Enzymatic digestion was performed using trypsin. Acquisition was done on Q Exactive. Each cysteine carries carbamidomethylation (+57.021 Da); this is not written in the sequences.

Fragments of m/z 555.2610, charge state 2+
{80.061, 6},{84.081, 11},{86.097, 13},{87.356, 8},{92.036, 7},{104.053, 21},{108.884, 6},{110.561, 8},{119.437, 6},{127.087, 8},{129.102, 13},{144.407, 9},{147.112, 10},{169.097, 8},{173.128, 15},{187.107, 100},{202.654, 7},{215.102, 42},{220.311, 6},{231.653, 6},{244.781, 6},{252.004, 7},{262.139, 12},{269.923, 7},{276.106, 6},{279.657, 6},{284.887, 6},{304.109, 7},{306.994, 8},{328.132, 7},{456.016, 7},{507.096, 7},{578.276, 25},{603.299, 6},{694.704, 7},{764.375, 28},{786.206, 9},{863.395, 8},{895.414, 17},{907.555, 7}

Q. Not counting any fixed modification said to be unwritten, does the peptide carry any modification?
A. No, there is none to report.

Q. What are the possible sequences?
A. DVMSVSSAADK
Confidence in the match: 0.99
Lower-ranked matches: none in contention

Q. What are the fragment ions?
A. 84.081 (imm K-NH3); 104.053 (imm M); 129.102 (y(1)-H2O); 147.112 (y(1)); 187.107 (a(2)); 215.102 (b(2)); 262.139 (y(2)); 328.132 (b(3)-H2O); 578.276 (y(6)); 764.375 (y(8)); 895.414 (y(9))

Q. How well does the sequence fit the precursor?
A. theoretical_mz=555.2608; error=+0.4 ppm.

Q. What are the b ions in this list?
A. b2.

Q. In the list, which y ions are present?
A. y1, y2, y6, y8 and y9.